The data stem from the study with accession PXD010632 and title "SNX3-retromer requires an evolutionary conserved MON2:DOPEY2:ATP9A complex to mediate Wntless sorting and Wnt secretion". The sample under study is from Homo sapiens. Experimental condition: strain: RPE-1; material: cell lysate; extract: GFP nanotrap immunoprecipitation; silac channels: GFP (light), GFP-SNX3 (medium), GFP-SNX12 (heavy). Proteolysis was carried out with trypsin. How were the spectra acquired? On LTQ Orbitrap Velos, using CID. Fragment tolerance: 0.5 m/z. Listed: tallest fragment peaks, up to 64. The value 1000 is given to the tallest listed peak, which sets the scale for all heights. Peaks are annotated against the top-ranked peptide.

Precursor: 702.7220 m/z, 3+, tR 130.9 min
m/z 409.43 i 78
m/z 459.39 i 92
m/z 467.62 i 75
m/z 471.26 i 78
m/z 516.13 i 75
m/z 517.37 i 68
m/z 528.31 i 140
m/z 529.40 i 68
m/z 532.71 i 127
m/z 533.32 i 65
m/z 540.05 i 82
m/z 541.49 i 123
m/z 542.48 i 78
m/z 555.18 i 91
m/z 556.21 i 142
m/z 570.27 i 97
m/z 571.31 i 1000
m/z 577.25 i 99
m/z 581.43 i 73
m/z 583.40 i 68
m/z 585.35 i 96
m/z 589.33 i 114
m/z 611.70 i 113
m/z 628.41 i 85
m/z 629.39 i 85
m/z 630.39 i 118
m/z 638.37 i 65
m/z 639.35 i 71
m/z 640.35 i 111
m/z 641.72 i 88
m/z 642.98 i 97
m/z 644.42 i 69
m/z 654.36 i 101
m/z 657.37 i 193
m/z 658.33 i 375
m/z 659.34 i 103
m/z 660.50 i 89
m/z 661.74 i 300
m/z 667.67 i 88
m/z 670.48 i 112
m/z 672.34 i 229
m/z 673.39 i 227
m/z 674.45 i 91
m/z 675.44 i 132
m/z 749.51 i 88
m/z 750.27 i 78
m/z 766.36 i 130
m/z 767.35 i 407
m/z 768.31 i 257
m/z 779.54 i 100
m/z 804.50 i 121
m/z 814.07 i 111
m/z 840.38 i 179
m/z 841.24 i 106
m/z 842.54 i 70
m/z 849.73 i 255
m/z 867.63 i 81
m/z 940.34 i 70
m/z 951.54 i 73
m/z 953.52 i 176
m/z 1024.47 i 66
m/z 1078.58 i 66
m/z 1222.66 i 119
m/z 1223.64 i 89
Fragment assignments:
ion	m/z
y7	767.35
b13-H2O^2	661.74
y7 M+1	768.31
b17^2	849.73
y9	953.52
b12-H2O	1222.66
b13^2	670.48
b16^2	814.07
y13-H2O^2 or a6	654.36
b11^2	577.25
b12-H2O M+1	1223.64
y3	409.43
b9-H2O	951.54
y5	581.43
b5	583.40
y10	1024.47
Top hit: LVLEQVVTSIASVADTAEEK[Label:2H(4)] - fairly high
Mods: a SILAC label on K20 | Chemical formula: C91H152[2H]4N22O34 | Theoretical neutral mass: 2105.1405 Da | Precursor error: +1.7 ppm | Bonds covered: 7 of 19 | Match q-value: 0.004 | Protein match: Importin-5 (IPO5, O00410) | Position in protein: 507-526 | Taxon: Homo sapiens | Measured neutral mass: 2105.144 Da